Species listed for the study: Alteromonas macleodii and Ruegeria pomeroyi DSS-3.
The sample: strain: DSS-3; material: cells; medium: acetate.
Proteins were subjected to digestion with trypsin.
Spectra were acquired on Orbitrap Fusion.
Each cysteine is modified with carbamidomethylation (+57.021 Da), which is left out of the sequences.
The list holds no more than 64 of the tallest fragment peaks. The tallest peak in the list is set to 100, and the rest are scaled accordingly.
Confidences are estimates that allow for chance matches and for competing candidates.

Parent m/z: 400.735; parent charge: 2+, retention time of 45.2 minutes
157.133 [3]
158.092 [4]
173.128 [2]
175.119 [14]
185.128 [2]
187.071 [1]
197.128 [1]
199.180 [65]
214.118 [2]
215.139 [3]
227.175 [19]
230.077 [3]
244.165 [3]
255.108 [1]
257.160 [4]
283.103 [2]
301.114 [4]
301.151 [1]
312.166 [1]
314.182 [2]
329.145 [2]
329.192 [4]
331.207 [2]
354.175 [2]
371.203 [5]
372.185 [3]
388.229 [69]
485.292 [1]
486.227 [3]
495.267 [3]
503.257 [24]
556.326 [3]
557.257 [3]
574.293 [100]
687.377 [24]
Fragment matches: y1+ +R at 175.119, y3+ +GV at 331.207, y4+ +G at 388.229, y5+ +D at 503.257, y6+ +A at 574.293, y7+ +L at 687.377, b2+ +LL at 227.175, y1-NH3+ at 158.092, y2-NH3+ at 257.160, y3-NH3+ at 314.182, y4-NH3+ at 371.203, y5-NH3+ at 486.227, a2+ at 199.180, int. LA-CO at 157.133, int. LA at 185.128, int. AD at 187.071, int. GGV at 214.118, int. DGG at 230.077, int. ADGG at 301.114, int. DGGV at 329.145
Proposed peptides:
1. LLADGGVR - 99%
Formula: C34H61N11O11 | Theoretical neutral mass: 799.4552 Da | Explained intensity: 91% | Bond coverage: 6 of 7 | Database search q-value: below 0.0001 | Protein match: Glutamate synthase, small subunit (gltD, Q5LLZ4) | Location: 207-214 | Taxon: Ruegeria pomeroyi | Order taken from the database: G6-V7